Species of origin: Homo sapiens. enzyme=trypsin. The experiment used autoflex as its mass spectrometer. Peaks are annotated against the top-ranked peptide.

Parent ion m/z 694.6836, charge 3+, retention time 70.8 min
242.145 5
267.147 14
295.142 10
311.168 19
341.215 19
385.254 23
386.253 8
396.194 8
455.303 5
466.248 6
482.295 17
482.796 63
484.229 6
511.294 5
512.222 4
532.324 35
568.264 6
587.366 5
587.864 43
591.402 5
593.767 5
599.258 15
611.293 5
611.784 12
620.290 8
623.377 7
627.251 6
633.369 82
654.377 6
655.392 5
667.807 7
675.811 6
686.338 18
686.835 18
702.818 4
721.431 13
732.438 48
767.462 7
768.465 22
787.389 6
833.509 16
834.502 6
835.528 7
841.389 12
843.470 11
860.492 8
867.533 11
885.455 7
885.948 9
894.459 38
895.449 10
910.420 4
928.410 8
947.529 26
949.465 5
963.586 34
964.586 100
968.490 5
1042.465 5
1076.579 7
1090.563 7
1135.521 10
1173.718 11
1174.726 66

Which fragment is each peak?
- 267.15: a2
- 295.14: b2
- 385.25: y3
- 396.19: b3
- 532.32: y4
- 568.26: b9 2+
- 611.78: b10 2+
- 633.37: y5
- 675.81: b11 2+
- 732.44: y6
- 787.39: y13 2+
- 843.47: y7-NH3
- 860.49: y7
- 885.46: y15-H2O 2+
- 885.95: y15-NH3 2+
- 894.46: y15 2+
- 947.53: y8
- 1076.58: y9
- 1135.52: b9

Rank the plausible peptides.
FFTLC(cam)HSLESQVTFPIR
Match probability: 99%
Other possibilities: none close
Likely co-fragmented peptide: NVPLPVIAELPPK, charge 2, m/z 693.92; its peaks: b3 311.17, y3 341.22, y6 654.38, y7 767.46, y9 963.59, y11 1173.72